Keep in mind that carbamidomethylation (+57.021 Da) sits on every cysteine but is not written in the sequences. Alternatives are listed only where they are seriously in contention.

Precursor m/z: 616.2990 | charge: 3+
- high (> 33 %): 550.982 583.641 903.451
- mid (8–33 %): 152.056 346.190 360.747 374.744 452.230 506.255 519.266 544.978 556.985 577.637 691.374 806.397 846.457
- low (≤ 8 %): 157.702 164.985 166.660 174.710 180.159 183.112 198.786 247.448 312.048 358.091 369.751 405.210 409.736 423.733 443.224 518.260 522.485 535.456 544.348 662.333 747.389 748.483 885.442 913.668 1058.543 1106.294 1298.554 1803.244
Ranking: unidentified
Observed mass: 1845.875 Da

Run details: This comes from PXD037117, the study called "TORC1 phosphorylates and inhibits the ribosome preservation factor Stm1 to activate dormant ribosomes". Species listed for the study: Saccharomyces cerevisiae and Homo sapiens. Sample details: extract: phosphopeptides (Fe(III)-IMAC enrichment). Tandem mass spectra were obtained on Orbitrap Fusion Lumos.